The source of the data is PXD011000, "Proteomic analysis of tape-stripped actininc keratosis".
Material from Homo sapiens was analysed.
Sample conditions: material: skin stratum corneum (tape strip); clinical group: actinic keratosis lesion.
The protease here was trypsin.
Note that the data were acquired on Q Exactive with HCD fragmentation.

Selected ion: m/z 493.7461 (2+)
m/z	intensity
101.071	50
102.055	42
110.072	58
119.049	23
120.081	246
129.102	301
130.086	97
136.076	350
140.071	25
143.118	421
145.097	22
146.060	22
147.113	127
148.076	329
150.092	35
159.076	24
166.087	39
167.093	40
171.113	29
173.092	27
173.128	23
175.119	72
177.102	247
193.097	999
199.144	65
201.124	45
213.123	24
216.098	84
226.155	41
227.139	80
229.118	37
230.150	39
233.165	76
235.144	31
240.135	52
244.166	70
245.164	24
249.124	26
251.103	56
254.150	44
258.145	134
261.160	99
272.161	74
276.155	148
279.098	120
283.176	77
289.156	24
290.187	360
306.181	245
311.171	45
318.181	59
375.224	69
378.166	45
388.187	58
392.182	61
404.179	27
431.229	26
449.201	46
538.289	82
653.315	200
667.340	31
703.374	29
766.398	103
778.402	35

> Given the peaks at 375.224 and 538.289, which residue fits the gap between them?
Observed 163.065, residue mass 163.063, matched to tyrosine (Y).

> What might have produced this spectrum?
1. [Carbamidomethyl]-YLDYVEK	very likely

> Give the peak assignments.
y1 +K = 147.113; y2 +E = 276.155; y3 +V = 375.224; y4 +Y = 538.289; y5 +D = 653.315; y6 +L = 766.398; b3 +[Carbamidomethyl]-YLD = 449.201; y1-H2O = 129.102; y1-NH3 = 130.086; y2-H2O = 258.145; a1 = 193.097; a2 = 306.181; internal DYV = 378.166; internal LDY = 392.182; Imm-E = 102.055; Imm-Y = 136.076

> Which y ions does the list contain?
y1, y2, y3, y4, y5 and y6.

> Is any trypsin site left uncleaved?
No missed sites.

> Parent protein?
Serpin B13 (SERPINB13, Q9UIV8), residues 120 to 126.

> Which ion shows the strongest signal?
The peak at m/z 193.097 is the ion a1, which here means the first residue (Y), charge 1+, minus CO.